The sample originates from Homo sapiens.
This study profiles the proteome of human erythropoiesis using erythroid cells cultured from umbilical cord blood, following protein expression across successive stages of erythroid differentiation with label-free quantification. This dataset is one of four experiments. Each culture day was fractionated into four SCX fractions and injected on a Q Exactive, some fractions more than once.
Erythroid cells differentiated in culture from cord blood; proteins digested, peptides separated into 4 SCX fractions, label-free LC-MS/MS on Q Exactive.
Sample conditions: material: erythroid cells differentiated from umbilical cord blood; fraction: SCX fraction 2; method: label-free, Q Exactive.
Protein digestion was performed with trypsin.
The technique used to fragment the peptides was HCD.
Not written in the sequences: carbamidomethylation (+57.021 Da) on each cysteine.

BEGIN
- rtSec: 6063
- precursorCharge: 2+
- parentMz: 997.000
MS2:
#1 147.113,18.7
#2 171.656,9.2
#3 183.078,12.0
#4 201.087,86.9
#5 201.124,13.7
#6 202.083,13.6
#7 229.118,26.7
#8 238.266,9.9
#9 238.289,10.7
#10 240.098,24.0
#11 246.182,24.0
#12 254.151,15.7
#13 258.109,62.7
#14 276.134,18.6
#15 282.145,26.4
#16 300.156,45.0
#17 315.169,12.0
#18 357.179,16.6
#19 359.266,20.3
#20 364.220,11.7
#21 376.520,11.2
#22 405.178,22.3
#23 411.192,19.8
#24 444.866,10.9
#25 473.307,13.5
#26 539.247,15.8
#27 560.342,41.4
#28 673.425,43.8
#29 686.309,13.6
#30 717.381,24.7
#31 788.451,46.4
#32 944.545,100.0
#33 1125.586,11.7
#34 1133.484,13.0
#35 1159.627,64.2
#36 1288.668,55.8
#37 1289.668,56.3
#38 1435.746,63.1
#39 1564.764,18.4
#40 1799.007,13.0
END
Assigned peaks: 944.545 is y9 | 201.087 is b2 | 1159.627 is y11 | 1435.746 is y13 | 258.109 is int. EQ | 1289.668 is y12 iso1 | 1288.668 is y12 | 788.451 is y7 | 300.156 is b3 | 673.425 is y6 | 560.342 is y5 | 229.118 is int. VE | 282.145 is b3-H2O | 246.182 is y2 | 240.098 is int. EQ-H2O | 405.178 is int. EQF | 359.266 is y3 | 411.192 is b4-H2O | 147.113 is y1 | 276.134 is int. QF | 357.179 is int. VEQ | 539.247 is b5-H2O | 201.124 is int. LS | 686.309 is b6-H2O | 202.083 is int. SN | 473.307 is y4 | 183.078 is b2-H2O | 315.169 is int. LSN
Candidate peptides:
1. EAVEQFESQGVDLSNIVK selected as M+1	90%
Mods: none
Elemental formula: C86H138N22O32
Intensity explained: 86%
Cleavages seen: 13 of 17
Order taken from the database: E1-A2, E4-Q5, S8-Q9, G10-V11